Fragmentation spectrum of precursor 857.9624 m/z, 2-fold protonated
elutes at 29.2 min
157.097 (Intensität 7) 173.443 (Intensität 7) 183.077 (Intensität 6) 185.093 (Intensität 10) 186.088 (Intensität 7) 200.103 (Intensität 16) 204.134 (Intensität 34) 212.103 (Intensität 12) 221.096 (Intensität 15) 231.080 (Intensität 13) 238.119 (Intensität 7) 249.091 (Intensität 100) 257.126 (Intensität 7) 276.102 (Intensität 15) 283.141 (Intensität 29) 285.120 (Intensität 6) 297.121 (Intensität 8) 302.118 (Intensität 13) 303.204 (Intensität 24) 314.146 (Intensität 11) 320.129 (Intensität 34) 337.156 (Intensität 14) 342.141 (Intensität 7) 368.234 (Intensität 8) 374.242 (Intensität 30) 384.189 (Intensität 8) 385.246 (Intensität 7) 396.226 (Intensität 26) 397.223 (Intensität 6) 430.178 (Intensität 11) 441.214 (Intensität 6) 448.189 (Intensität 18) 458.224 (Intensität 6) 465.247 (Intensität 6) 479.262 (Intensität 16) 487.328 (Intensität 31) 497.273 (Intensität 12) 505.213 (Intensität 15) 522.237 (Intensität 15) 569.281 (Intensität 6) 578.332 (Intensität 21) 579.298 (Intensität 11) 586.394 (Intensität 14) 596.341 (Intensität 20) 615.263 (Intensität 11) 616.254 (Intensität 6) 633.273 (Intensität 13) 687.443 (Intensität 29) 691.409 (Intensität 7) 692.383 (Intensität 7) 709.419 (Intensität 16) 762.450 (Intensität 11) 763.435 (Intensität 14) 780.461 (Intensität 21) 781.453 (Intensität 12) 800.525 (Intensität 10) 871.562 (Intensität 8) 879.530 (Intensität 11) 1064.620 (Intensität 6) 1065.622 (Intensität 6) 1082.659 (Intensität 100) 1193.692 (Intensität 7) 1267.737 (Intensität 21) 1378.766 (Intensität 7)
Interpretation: M(ox)TAQGQPNAITVLAVGK
P(correct): 99%
Mods: oxidation on M1; Molecular formula: C73H127N21O24S; Monoisotopic mass: 1713.9084 Da; Share of listed intensity explained: 72%; Protein: Fructose-1,6-bisphosphatase (glpX, D5RCD7); Protein's organism: Fusobacterium nucleatum; Stretches of unproven order: M1-T2, P7-N8, G16-K17
Assignments: 157.097 = internal VG, 185.093 = b2-CH4SO+, 186.088 = internal QG, 200.103 = internal AQ, 204.134 = y2+, 212.103 = internal PN, 221.096 = a2+, 231.080 = b2-H2O+, 249.091 = b2+, 257.126 = internal AQG, 283.141 = internal GQP, 302.118 = b3-H2O+, 303.204 = y3+, 314.146 = internal QGQ, 320.129 = b3+, 374.242 = y4+, 384.189 = b4-CH4SO+, 385.246 = internal AITV, 396.226 = internal PNAI, 430.178 = b4-H2O+, 441.214 = b5-CH4SO+, 448.189 = b4+, 487.328 = y5+, 497.273 = internal PNAIT, 505.213 = b5+, 586.394 = y6+, 596.341 = internal PNAITV, 615.263 = b6-H2O+, 633.273 = b6+, 687.443 = y7+, 800.525 = y8+, 871.562 = y9+, 1065.622 = y11-NH3+, 1082.659 = y11+, 1193.692 = y12-NH3+, 1267.737 = y13+, 1378.766 = y14-NH3+

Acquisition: The sample material stems from Fusobacterium nucleatum subsp. nucleatum ATCC 23726. Proteins were digested with trypsin. Mass spectrometer: Orbitrap Fusion. Fragmentation method: HCD.